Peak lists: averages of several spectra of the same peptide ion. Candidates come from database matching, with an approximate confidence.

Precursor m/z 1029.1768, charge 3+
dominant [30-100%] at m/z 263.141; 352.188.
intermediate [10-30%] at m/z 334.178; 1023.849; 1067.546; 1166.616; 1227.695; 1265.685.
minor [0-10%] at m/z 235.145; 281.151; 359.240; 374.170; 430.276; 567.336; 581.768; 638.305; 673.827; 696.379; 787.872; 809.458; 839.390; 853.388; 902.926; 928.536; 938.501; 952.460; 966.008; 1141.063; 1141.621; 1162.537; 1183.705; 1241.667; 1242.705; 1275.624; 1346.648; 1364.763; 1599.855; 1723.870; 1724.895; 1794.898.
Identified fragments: y3 (359.240), y4 (430.276), y5 (567.336), y6 (696.379), y7 (809.458), y8 (938.501), y9 (1067.546), y10 (1166.616), y11 (1265.685), y12 (1364.763), b10 (1162.537), b10^2+ (581.768), b11 (1275.624), b11^2+ (638.305), b12 (1346.648), b12^2+ (673.827), b16^2+ (787.872)
Best hit: TYDAHRDGFVIAGGGGM(ox)VVVEELEHALAR
Est. probability: 99%
Modified residues: oxidation on M17
Formula: C134H209N39O43S
Matched intensity: 27%
Order not shown by the fragments: T1-V10, L27-R29

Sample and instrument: Source organism: Escherichia coli. Fragmentation type: HCD.